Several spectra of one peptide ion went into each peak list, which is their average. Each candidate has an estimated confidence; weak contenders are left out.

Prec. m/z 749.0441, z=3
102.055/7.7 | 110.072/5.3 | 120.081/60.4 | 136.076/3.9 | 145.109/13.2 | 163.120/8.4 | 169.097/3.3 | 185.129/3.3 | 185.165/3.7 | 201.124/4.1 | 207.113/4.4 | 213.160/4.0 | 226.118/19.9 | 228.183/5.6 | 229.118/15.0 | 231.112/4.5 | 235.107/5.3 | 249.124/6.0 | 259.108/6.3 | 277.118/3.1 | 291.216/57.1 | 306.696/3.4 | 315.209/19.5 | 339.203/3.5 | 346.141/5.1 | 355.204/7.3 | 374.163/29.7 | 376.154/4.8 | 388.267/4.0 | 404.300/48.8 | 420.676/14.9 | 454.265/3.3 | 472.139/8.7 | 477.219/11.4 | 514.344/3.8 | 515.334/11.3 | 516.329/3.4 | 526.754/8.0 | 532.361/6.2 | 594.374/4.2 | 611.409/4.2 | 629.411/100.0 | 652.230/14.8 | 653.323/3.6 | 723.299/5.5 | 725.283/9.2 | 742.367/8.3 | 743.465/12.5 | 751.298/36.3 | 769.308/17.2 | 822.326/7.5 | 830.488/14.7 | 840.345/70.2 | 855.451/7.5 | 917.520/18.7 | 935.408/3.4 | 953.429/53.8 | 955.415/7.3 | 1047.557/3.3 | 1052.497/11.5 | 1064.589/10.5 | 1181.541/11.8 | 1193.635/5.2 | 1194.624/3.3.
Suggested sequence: (itraq4)-C(cam)S(ph)PTVALVEFSSNPQLK(itraq4)
Certainty: 99%
Calculated monoisotopic mass: 2244.1105 Da
Explained intensity: 84%
Bond coverage: 12 of 16
From protein: LIM and calponin homology domains-containing protein 1 (Limch1, Q3UH68)
Position in protein: 671-687
Residues whose order the peaks leave open: C1-S2, P3-V5, S12-N13
Peak identities:
immonium E: 102.055
immonium F: 120.081
tag ion: 145.109
int. AL: 185.129
int. LV-CO: 185.165
int. TV: 201.124
int. FS-CO: 207.113
int. LV: 213.160
int. PQ: 226.118
int. VE: 229.118
int. FS: 235.107
int. EF-CO: 249.124
int. EF-H2O: 259.108
int. EF: 277.118
y1: 291.216
y4-NH3(2+): 306.696
y4(2+): 315.209
int. PQL: 339.203
b2-H3PO4: 374.163
y2: 404.300
b2: 472.139
y3-H2O: 514.344
y3-NH3: 515.334
y3-NH3 13C: 516.329
y3: 532.361
y4-H2O: 611.409
y4: 629.411
b4-H2O: 652.230
b6-H3PO4: 742.367
b5-H2O: 751.298
b5: 769.308
y6: 830.488
b6: 840.345
b7-H3PO4: 855.451
y7: 917.520
b7: 953.429
y8-NH3: 1047.557
b8: 1052.497
y8: 1064.589
b9: 1181.541
y9: 1193.635
y9 13C: 1194.624

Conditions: The sample originates from Mus musculus. Method used for fragmentation: HCD.